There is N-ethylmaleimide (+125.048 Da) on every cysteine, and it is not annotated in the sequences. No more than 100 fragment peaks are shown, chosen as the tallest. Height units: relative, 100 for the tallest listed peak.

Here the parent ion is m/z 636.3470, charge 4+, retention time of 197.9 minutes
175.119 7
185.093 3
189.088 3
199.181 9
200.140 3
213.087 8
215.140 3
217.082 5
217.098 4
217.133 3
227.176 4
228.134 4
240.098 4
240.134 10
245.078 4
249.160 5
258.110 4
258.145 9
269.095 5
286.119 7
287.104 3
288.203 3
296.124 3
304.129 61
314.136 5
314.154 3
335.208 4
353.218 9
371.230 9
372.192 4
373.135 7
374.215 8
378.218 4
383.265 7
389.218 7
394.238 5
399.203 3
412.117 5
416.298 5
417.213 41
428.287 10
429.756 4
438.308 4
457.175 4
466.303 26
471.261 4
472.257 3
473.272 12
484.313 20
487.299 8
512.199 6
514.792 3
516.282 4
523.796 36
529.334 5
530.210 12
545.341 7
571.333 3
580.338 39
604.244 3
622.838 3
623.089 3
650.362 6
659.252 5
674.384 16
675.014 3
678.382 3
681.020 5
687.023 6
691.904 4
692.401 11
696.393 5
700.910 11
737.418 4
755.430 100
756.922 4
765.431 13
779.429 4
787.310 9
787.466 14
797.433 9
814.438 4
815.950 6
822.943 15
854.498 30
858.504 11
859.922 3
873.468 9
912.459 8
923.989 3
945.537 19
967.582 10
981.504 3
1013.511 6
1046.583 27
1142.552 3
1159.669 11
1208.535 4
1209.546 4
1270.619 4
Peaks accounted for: y1 at 175.12; y2 at 288.20; y3 at 416.30; y4 at 545.34; y5 at 674.38; y6 at 787.47; y6^2 at 394.24; y7 at 858.50; y7^2 at 429.76; y8 at 945.54; y8^2 at 473.27; y9 at 1046.58; y9^2 at 523.80; y10 at 1159.67; y10^2 at 580.34; y12^2 at 700.91; y13^2 at 765.43; y14^2 at 822.94; y15^2 at 873.47; y16^2 at 923.99; y17^2 at 981.50; y18^3 at 687.02; b2 at 258.15; b3 at 371.23; b4 at 484.31; b6 at 696.39; b7 at 797.43; b9 at 1013.51; b10 at 1142.55; b11 at 1270.62; y3-NH3^2 at 200.14; y9-H2O^2 at 514.79; y10-H2O^2 at 571.33; y12-H2O^2 at 691.90; y12-NH3^2 at 692.40; y13-NH3^2 at 756.92; y14-NH3^2 at 814.44; b2-H2O at 240.13; b3-H2O at 353.22; b4-H2O at 466.30; b6-H2O at 678.38; b7-H2O at 779.43; internal-PD-CO at 185.09; internal-TS at 189.09; internal-LL-CO at 199.18; internal-PD at 213.09; internal-LT at 215.14; internal-DT at 217.08; internal-LL at 227.18; internal-EQ-H2O at 240.10; internal-DE at 245.08; internal-EQ at 258.11; internal-PDT-H2O at 296.12; internal-PDT at 314.14; internal-DEQ at 373.14; internal-PDTTD at 530.21; internal-PDTTDE at 659.25
Proposed sequence: EKLLPDTTDEQLLTSALEEKLR
Conf.: almost certain
Molecular formula: C110H188N28O40; Precursor mass error: +2.0 ppm; Bond coverage: 20 of 21; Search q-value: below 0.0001; Source protein: 205 kDa microtubule-associated protein (Map205, P23226); Organism: Drosophila melanogaster; Residues the ladder does not order: E1-K2

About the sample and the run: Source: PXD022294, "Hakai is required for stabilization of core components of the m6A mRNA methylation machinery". Organism(s): Drosophila melanogaster. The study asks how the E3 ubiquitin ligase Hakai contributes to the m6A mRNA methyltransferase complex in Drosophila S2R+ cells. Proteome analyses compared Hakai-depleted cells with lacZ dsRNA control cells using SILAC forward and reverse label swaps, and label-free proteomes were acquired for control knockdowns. Sample details: strain: S2R+; material: cells; genotype: control knockdown (lacZ dsRNA). Proteins were digested with trypsin. Spectra were acquired by HCD fragmentation; the instrument was Q Exactive Plus.